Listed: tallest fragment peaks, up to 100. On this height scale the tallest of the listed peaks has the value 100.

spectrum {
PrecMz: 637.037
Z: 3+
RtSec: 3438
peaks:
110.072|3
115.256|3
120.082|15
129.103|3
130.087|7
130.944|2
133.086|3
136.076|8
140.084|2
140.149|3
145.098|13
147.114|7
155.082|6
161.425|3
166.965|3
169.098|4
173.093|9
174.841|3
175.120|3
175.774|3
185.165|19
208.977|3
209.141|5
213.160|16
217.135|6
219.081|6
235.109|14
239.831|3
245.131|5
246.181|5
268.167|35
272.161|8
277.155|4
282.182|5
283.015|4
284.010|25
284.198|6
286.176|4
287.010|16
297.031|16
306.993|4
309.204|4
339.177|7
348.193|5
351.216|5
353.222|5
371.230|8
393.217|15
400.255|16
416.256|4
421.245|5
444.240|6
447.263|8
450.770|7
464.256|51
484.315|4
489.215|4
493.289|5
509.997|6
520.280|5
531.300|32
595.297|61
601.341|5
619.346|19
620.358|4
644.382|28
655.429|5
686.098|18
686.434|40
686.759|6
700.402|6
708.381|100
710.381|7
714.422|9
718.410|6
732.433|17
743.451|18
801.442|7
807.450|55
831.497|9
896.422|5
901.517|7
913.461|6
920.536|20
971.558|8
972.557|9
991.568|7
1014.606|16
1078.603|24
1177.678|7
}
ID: ATLYAVLVSALVLMAM[Oxidation]VK
Probability correct: 99%
Also possible: none in contention
Modified residues: oxidation on M16
Calculated mass: 1908.0828 Da
Observed mass: 1908.089 Da
Residues the ladder does not order: A1-T2, Y4-A5
Assigned peaks:
y1-H2O	129.103
y1-NH3	130.087
immonium Y	136.076
a2	145.098
y1	147.114
b2-H2O	155.082
b2	173.093
internal VL-CO	185.165
internal VL	213.160
internal AM[Oxidation]	219.081
internal YA	235.109
internal LM	245.131
y2	246.181
b3-H2O	268.167
internal SAL	272.161
internal LY	277.155
internal AVL	284.198
b3	286.176
internal LYA	348.193
internal LVSA	371.230
y3	393.217
y4-CH4SO	400.255
internal LYAV	447.263
y4	464.256
b5	520.280
y5-CH4SO	531.300
y5	595.297
b6-H2O	601.341
b6	619.346
y6-CH4SO	644.382
y6	708.381
b7-H2O	714.422
b7	732.433
y7-CH4SO	743.451
y7	807.450
b8	831.497
y8	920.536
b10-H2O	971.558
b10-H2O isotope	972.557
y9	991.568
y10-CH4SO	1014.606
y10	1078.603
y11	1177.678

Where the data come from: Sample from Homo sapiens. The sample was digested using trypsin. For these spectra the fragmentation method was HCD.